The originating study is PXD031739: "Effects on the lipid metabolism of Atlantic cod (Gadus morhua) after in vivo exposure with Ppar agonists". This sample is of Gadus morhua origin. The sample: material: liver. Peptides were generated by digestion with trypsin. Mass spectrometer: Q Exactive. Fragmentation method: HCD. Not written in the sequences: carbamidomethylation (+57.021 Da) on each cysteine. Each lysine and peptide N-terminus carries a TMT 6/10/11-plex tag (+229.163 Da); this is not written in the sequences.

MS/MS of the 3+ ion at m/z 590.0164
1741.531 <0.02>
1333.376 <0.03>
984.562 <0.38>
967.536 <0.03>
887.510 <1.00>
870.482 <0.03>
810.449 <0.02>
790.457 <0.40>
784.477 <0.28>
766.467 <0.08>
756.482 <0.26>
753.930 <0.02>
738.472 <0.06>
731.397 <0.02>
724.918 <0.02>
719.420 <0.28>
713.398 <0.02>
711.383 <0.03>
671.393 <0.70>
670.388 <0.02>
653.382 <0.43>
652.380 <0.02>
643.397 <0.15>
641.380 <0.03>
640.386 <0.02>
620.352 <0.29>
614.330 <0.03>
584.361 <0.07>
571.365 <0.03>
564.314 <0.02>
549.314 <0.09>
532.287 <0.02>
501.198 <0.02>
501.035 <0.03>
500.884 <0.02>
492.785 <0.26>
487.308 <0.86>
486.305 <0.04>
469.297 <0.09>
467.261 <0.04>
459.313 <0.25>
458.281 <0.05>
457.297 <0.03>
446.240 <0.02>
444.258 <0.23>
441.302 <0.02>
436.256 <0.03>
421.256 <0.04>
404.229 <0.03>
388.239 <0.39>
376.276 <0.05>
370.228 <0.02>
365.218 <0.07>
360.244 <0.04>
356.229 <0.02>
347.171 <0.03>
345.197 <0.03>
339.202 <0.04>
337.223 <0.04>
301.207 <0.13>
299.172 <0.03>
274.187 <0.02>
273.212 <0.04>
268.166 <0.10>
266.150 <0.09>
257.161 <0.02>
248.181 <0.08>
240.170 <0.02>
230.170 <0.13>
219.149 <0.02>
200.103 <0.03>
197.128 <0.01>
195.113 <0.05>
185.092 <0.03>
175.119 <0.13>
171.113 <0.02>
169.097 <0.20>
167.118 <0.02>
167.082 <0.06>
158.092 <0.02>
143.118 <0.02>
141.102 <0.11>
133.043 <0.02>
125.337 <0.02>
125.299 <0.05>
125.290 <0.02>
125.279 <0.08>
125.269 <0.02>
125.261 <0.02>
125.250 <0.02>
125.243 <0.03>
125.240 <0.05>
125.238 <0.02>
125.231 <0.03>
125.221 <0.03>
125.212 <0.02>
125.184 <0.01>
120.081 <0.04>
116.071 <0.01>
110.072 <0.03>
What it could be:
1) ASVPSLPPAVAQFVR	near certain, 99%
Formula: C79[13C]4H135N20[15N]O21
Share of listed intensity explained: 86%
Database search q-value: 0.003
Observed mass: 1767.027 Da
Order not shown by the fragments: none
Marked peaks:
| m/z | ion |
|---|---|
| 120.081 | immonium F |
| 141.102 | int PA-CO |
| 143.118 | int AV-CO |
| 158.092 | y1-NH3 |
| 167.082 | int PS-H2O |
| 167.118 | int PP-CO |
| 169.097 | int PA |
| 171.113 | int AV |
| 175.119 | y1 |
| 185.092 | int PS |
| 195.113 | int PP |
| 197.128 | int VP |
| 200.103 | int AQ |
| 230.170 | intact tag |
| 257.161 | y2-NH3 |
| 266.150 | int PPA |
| 268.166 | int PAV |
| 273.212 | a1 |
| 274.187 | y2 |
| 299.172 | int VAQ |
| 301.207 | b1 |
| 339.202 | int PAVA |
| 347.171 | int AQF |
| 360.244 | a2 |
| 365.218 | int PPAV |
| 370.228 | b2-H2O |
| 388.239 | b2 |
| 404.229 | y3-NH3 |
| 421.256 | y3 |
| 436.256 | int PPAVA |
| 444.258 | y8^2 |
| 446.240 | int VAQF |
| 459.313 | a3 |
| 467.261 | int PAVAQ |
| 469.297 | b3-H2O |
| 487.308 | b3 |
| 492.785 | y9^2 |
| 532.287 | y4-NH3 |
| 549.314 | y4 |
| 564.314 | int PPAVAQ |
| 584.361 | b4 |
| 614.330 | int PAVAQF |
| 620.352 | y5 |
| 643.397 | a5 |
| 653.382 | b5-H2O |
| 671.393 | b5 |
| 719.420 | y6 |
| 756.482 | a6 |
| 766.467 | b6-H2O |
| 784.477 | b6 |
| 790.457 | y7 |
| 870.482 | y8-NH3 |
| 887.510 | y8 |
| 967.536 | y9-NH3 |
| 984.562 | y9 |